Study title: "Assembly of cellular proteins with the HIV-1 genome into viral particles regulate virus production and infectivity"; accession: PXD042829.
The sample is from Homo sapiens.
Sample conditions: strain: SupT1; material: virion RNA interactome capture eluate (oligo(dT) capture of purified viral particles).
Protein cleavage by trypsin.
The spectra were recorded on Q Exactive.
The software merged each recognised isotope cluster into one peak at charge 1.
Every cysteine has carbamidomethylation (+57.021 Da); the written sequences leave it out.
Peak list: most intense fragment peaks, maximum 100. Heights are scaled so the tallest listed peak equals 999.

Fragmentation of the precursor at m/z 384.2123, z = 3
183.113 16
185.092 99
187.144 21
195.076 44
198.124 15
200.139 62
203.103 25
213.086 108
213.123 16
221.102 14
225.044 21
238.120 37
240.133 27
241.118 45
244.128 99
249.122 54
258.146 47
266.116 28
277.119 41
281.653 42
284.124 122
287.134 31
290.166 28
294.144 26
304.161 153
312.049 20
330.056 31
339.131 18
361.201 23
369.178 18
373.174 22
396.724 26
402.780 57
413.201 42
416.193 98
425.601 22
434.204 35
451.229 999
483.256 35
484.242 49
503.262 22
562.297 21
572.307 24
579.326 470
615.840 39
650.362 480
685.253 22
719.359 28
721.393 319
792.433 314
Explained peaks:
281.653 → b4-NH3^2
290.166 → b4^2
396.724 → b6^2
562.297 → b4-NH3
579.326 → b4
792.433 → b6
ID: VHWRVNPSR
Estimated probability: 35%
Neutral mass: 1149.615 Da